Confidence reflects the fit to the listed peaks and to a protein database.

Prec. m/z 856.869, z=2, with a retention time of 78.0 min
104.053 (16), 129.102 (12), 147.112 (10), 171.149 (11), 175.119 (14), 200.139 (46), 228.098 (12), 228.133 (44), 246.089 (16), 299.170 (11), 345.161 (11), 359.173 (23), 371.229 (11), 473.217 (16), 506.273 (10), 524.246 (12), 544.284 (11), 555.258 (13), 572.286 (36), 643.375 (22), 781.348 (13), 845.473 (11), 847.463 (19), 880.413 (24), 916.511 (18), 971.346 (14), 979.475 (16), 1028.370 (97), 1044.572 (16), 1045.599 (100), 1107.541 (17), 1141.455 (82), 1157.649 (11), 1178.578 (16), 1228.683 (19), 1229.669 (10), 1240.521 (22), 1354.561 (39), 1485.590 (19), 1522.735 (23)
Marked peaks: 524.25 [y(4)]; 971.35 [y(8)]; 1028.37 [y(9)]; 1141.46 [y(10)]; 1240.52 [y(11)]; 1354.56 [y(12)]; 1485.59 [y(13)]; 228.13 [b(2)]; 359.17 [b(3)]; 473.22 [b(4)]; 572.29 [b(5)]; 555.26 [b(5)-NH3]; 200.14 [a(2)]; 246.09 [int(MN)]; 104.05 [imm(M)]
Best match: NLMNVIGDC[Carbamidomethyl]GDEYRG - near certain
Chemical formula: C69H109N21O26S2
Calculated monoisotopic mass: 1711.7294 Da
Share of listed intensity explained: 53%
Bonds covered: 7 of 14
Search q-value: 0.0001
Source protein: NADP-dependent oxidoreductase domain-containing protein (AXG93_829s1090, A0A176W212)
Precursor neutral mass: 1711.723 Da

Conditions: Taxonomy: Marchantia polymorpha. Conditions of this sample: run type: fraction series; material: thallus with rhizoids; pooled conditions: Tak-1, Tak-2, Mpfer-1, Mpmri-1; extract: strong cation exchange fractionation; fraction: SCX fraction 7. Cleaved with trypsin. Run on Q Exactive Plus, fragmented with HCD.